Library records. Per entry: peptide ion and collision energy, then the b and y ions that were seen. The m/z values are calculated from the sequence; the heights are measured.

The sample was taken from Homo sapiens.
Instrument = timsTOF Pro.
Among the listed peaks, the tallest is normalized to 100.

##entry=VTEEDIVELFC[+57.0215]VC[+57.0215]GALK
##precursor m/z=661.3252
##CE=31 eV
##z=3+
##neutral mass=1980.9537
#ProductMz, Abund, Annotation
388.255, 100.0, y4
548.286, 93.7, y5
574.235, 87.4, b5
647.354, 83.5, y6
687.320, 79.7, b6
807.385, 63.3, y7
915.431, 12.7, b8
954.454, 74.7, y8
1067.538, 54.4, y9
//

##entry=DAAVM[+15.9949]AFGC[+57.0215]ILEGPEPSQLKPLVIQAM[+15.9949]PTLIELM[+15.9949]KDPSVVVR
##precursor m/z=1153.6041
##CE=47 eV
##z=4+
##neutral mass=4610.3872
#ProductMz, Abund, Annotation
258.108, 72.1, b3
357.177, 57.0, b4
504.212, 74.4, b5
575.249, 76.8, b6
656.409, 29.1, y6
701.392, 15.1, y12²⁺
722.318, 87.2, b7
771.436, 39.5, y7
779.339, 86.0, b8
856.984, 100.0, y15²⁺
939.370, 72.1, b9
1052.454, 60.4, b10
1136.126, 47.7, y20²⁺
1241.195, 43.0, y22²⁺
1469.329, 27.9, y26²⁺
1517.856, 53.5, y27²⁺
//

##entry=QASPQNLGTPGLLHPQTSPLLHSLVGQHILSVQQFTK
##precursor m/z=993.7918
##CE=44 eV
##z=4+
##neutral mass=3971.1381
#ProductMz, Abund, Annotation
287.135, 80.4, b3
384.188, 61.8, b4
395.229, 10.8, y3
512.246, 35.3, b5
523.287, 50.0, y4
600.840, 82.4, y10²⁺
626.289, 90.2, b6
651.346, 65.7, y5
693.380, 55.9, y12²⁺
707.875, 52.9, b14²⁺
739.373, 52.0, b7
742.915, 75.5, y13²⁺
750.414, 51.0, y6
796.395, 29.4, b8
837.446, 23.5, y7
842.973, 67.6, y15²⁺
897.442, 22.5, b9
911.502, 81.4, y16²⁺
950.531, 43.1, y8
994.495, 33.3, b10
1019.539, 42.2, b20²⁺
1063.615, 9.8, y9
1073.113, 44.1, y19²⁺
1116.629, 52.0, y20²⁺
1200.674, 62.7, y10
1279.708, 100.0, y23²⁺
1348.238, 53.9, y24²⁺
1385.754, 26.5, y12
//

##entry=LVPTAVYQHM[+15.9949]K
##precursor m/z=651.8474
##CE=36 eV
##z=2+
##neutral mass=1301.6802
#ProductMz, Abund, Annotation
213.160, 34.7, b2
294.148, 33.5, y2
431.207, 100.0, y3
482.297, 14.1, b5
559.266, 31.2, y4
722.329, 26.5, y5
821.397, 45.3, y6
892.435, 71.2, y7
993.482, 51.2, y8
1090.535, 79.4, y9
//

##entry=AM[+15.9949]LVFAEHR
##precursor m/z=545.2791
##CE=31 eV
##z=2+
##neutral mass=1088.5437
#ProductMz, Abund, Annotation
312.178, 100.0, y2
332.164, 51.9, b3
512.258, 42.6, y4
659.326, 37.0, y5
758.394, 98.1, y6
871.478, 77.8, y7
//

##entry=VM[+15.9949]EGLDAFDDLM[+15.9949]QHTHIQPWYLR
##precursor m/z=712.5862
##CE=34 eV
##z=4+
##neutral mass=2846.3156
#ProductMz, Abund, Annotation
247.111, 70.0, b2
288.203, 39.2, y2
367.703, 85.0, y5²⁺
376.154, 47.5, b3
433.175, 44.2, b4
451.266, 9.2, y3
546.259, 8.3, b5
607.327, 53.3, y9²⁺
637.346, 27.5, y4
661.286, 100.0, b6
732.323, 61.7, b7
734.398, 85.0, y5
739.886, 45.0, y11²⁺
813.404, 53.3, y12²⁺
862.457, 40.8, y6
869.946, 40.8, y13²⁺
879.392, 54.2, b8
927.459, 44.2, y14²⁺
975.541, 9.2, y7
984.973, 28.3, y15²⁺
1058.507, 63.3, y16²⁺
1094.026, 42.5, y17²⁺
1109.446, 20.8, b10
1112.600, 38.3, y8
1151.539, 35.8, y18²⁺
1213.648, 20.8, y9
//

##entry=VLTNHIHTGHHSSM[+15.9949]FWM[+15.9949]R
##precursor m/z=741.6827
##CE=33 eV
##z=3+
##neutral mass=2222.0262
#ProductMz, Abund, Annotation
314.207, 46.4, b3
508.234, 79.1, y3
555.794, 81.8, b10²⁺
557.234, 77.3, y8²⁺
565.309, 10.0, b5
624.323, 61.8, b11²⁺
625.763, 61.8, y9²⁺
654.274, 50.9, y10²⁺
678.393, 55.5, b6
773.327, 60.0, y12²⁺
815.452, 25.5, b7
829.869, 80.9, y13²⁺
889.370, 44.6, y6
898.399, 100.0, y14²⁺
955.420, 50.9, y15²⁺
976.402, 41.8, y7
1005.944, 44.6, y16²⁺
1110.580, 62.7, b10
//

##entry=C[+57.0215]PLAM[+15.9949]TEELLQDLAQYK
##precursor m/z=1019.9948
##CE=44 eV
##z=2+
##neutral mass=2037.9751
#ProductMz, Abund, Annotation
310.176, 90.9, y2
371.175, 100.0, b3
438.235, 24.2, y3
442.212, 54.5, b4
509.272, 48.5, y4
589.247, 46.5, b5
622.356, 47.5, y5
690.295, 47.5, b6
737.383, 46.5, y6
865.441, 66.7, y7
948.380, 37.4, b8
978.525, 45.5, y8
1061.464, 21.2, b9
1174.548, 22.2, b10
1417.634, 25.2, b12
1450.742, 11.1, y12
//

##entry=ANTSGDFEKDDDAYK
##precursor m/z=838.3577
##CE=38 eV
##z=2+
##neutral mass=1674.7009
#ProductMz, Abund, Annotation
287.135, 82.6, b3
310.176, 100.0, y2
374.167, 46.8, b4
381.213, 52.3, y3
496.240, 35.8, y4
546.215, 48.6, b6
611.267, 74.3, y5
693.284, 20.2, b7
726.294, 22.9, y6
822.326, 63.3, b8
854.389, 21.1, y7
950.421, 60.5, b9
983.432, 43.1, y8
1065.448, 23.9, b10
1130.500, 31.2, y9
1180.475, 65.1, b11
1245.527, 10.1, y10
1295.502, 39.5, b12
1366.539, 43.1, b13
1389.580, 22.0, y12
1490.628, 30.3, y13
//

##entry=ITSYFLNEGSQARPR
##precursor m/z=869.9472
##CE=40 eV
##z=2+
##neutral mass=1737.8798
#ProductMz, Abund, Annotation
272.172, 98.1, y2
428.273, 100.0, y3
499.310, 21.2, y4
612.303, 40.4, b5
627.369, 80.8, y5
714.401, 19.2, y6
725.387, 92.3, b6
771.422, 73.1, y7
839.430, 92.3, b7
900.465, 21.2, y8
1014.508, 100.0, y9
1311.622, 57.7, b12
//

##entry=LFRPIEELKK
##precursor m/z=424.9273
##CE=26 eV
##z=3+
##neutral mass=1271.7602
#ProductMz, Abund, Annotation
275.208, 100.0, y2
388.292, 30.5, y3
417.261, 51.4, b3
506.811, 54.3, y8²⁺
514.314, 66.7, b4
517.334, 47.6, y4
580.345, 77.1, y9²⁺
627.398, 26.7, b5
646.377, 64.7, y5
756.440, 41.9, b6
885.483, 9.5, b7
//

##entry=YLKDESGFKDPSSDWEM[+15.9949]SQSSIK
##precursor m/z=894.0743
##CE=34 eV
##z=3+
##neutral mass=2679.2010
#ProductMz, Abund, Annotation
347.229, 39.6, y3
434.261, 66.7, y4
520.277, 71.9, b4
562.320, 54.2, y5
592.285, 66.7, b10²⁺
649.319, 71.9, b5
649.352, 29.2, y6
684.328, 61.5, b12²⁺
727.844, 34.4, b13²⁺
736.351, 45.8, b6
749.330, 49.0, y13²⁺
785.357, 74.0, b14²⁺
793.373, 56.2, b7
796.387, 54.2, y7
806.843, 43.8, y14²⁺
878.397, 76.0, b15²⁺
925.430, 46.9, y8
940.441, 10.4, b8
972.936, 100.0, y17²⁺
1016.436, 97.9, b17²⁺
1016.452, 28.1, y18²⁺
1068.536, 12.5, b9
1080.973, 38.5, y19²⁺
1111.509, 11.5, y9
1123.981, 68.8, b19²⁺
1138.487, 68.8, y20²⁺
1167.497, 51.0, b20²⁺
1183.563, 25.0, b10
1202.534, 78.1, y21²⁺
1226.536, 46.9, y10
1267.555, 54.2, b22²⁺
//